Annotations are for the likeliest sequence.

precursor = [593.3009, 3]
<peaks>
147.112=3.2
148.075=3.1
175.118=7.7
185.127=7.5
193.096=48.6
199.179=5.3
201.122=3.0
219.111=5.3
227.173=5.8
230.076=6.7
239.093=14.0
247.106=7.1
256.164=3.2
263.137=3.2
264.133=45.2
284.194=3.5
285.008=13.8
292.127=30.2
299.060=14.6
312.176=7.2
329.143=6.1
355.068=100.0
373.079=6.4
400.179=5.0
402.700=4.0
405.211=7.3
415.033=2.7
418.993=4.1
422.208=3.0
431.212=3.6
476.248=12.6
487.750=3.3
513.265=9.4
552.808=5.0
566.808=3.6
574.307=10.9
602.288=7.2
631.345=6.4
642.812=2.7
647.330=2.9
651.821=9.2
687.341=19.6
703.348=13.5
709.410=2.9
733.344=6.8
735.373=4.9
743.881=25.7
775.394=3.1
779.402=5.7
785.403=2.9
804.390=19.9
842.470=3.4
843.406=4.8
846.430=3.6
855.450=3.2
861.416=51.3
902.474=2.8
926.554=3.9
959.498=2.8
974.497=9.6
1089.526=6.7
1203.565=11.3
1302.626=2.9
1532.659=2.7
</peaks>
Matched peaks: {"175.118": "y1", "312.176": "y2", "574.307": "y4", "703.348": "y5", "402.700": "y6++", "861.416": "y7", "431.212": "y7++", "487.750": "y8++", "1089.526": "y9", "1203.565": "y10", "602.288": "y10++", "1302.626": "y11", "651.821": "y11++", "687.341": "y12++", "743.881": "y13++", "779.402": "y14++", "292.127": "b2", "405.211": "b3", "476.248": "b4", "804.390": "b7", "974.497": "b9", "843.406": "y7-H2O", "422.208": "y7-H2O++", "642.812": "y11-H2O++", "735.373": "y13-NH3++", "193.096": "a1", "264.133": "a2", "185.127": "internal AI", "230.076": "internal ND", "256.164": "internal AIA", "263.137": "internal YV", "284.194": "internal IAV", "329.143": "internal VND", "400.179": "internal AVND"}
First choice: (cam)-YAIAVNDLGTEYVHR (confidence 85%) or something else (confidence 15%)
Modified residues: carbamidomethylation on the N-terminus
Elemental formula: C79H120N22O25
Precursor error: +0.8 ppm
Bonds covered: 13 of 14
Protein's organism: Homo sapiens

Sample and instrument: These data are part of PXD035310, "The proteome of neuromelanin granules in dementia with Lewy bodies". Organism(s): Homo sapiens. The enzyme used for digestion was trypsin. Fragment spectra were generated by HCD and measured on Orbitrap Fusion Lumos.